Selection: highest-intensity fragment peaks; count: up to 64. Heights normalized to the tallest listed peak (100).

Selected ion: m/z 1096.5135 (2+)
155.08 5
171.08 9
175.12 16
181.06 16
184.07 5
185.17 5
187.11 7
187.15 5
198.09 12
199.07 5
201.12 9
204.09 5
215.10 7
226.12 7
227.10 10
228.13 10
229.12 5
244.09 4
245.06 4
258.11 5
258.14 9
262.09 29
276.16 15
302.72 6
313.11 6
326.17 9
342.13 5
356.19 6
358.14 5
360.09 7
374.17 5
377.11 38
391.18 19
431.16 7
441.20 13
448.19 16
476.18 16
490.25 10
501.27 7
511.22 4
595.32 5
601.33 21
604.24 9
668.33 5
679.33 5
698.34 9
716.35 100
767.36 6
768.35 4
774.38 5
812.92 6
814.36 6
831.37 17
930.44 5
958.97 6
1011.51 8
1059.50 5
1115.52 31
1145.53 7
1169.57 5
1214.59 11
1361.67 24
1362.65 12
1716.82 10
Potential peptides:
  NM[Oxidation]DVGANIFVGNLDPEVDEK [secure]
Mass error: +1.0 ppm; Explained intensity: 62%; Cleavages seen: 11 of 19; Order taken from the database: N1-M2, G5-A6, N7-I8, G11-D14, P15-E16, E19-K20
Peak assignments: y2+ (276.16) | y3+ (391.18) | y4+ (490.25) | y6+ (716.35) | y10+ (1115.52) | y11+ (1214.59) | b2+ (262.09) | b3+ (377.11) | b4+ (476.18) | b6+ (604.24) | b8+ (831.37) | y2-H2O+ (258.14) | y6-H2O+ (698.34) | b2-CH4SO+ (198.09) | b2-NH3+ (245.06) | b3-CH4SO+ (313.11) | b3-NH3+ (360.09) | a4+ (448.19) | internal-DV-CO (187.11) | internal-LD-CO (201.12) | internal-DV (215.10) | internal-PE (227.10) | internal-NI (228.13) | internal-LD (229.12) | internal-LDP (326.17) | internal-DPE (342.13) | internal-GANI (356.19) | internal-DPEV (441.20)

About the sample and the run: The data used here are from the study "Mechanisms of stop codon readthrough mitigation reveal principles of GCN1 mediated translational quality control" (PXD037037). Species in the dataset: Caenorhabditis elegans and Homo sapiens. Enzymatic digestion was performed using trypsin. Instrument: Q Exactive HF; fragmentation: HCD.